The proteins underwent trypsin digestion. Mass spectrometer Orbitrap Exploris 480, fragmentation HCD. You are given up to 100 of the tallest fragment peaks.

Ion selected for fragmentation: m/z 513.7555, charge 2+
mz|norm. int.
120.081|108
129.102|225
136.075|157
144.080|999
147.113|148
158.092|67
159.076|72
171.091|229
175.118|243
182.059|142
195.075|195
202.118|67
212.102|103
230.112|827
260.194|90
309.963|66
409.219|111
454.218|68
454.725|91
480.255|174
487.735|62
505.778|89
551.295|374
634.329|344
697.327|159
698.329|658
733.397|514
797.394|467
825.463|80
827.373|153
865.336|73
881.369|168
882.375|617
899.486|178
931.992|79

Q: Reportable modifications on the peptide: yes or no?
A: Yes. Reportable: oxidation on M4.

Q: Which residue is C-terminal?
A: Arginine, R.

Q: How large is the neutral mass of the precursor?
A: That works out to 1025.496 Da: (m/z − 1.00728) × 2.

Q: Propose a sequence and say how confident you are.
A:
1. TQVM[+15.9949]AASFR [0.99]

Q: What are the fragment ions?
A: 120.081 (imm. F) | 158.092 (y1-NH3) | 159.076 (int AS) | 175.118 (y1) | 202.118 (a2) | 212.102 (b2-H2O) | 230.112 (b2) | 409.219 (y3) | 454.218 (y8-H2O++) | 454.725 (y8-NH3++) | 480.255 (y4) | 551.295 (y5) | 634.329 (y6-CH4SO) | 698.329 (y6) | 733.397 (y7-CH4SO) | 797.394 (y7)

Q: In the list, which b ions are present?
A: b2.

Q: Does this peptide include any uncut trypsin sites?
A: None.